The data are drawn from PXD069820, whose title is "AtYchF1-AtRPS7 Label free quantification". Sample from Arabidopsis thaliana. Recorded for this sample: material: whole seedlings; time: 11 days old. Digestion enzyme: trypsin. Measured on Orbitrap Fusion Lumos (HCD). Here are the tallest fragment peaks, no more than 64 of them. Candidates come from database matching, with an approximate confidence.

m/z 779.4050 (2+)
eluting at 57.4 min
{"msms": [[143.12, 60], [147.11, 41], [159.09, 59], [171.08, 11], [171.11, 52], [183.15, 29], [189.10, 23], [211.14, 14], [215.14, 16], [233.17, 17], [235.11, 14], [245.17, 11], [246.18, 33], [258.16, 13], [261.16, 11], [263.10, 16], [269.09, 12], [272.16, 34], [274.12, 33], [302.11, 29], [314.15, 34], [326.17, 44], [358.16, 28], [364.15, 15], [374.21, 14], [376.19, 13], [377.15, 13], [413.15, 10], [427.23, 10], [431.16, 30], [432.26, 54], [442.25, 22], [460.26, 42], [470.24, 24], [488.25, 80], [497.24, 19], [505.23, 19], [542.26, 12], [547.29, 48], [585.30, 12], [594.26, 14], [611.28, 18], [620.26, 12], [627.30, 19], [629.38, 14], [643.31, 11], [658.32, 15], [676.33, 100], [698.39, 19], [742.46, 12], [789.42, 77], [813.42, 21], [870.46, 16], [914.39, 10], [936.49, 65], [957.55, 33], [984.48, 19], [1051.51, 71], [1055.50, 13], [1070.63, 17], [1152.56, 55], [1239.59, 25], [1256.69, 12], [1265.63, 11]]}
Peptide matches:
  WDGELSQLLQNVR (0.90)
Precursor mass error: +0.5 ppm | Explained intensity: 12% | Backbone bonds with an ion: 5 of 12 | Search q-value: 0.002 | Measured neutral mass: 1556.795 Da | Order not fixed by the main ion series: W1-D2, G3-E4, S6-Q7, L9-R13
Identified fragments:
159.09: Imm-W
274.12: a2
302.11: b2
629.38: y5
742.46: y6
957.55: y8
1070.63: y9
1256.69: y11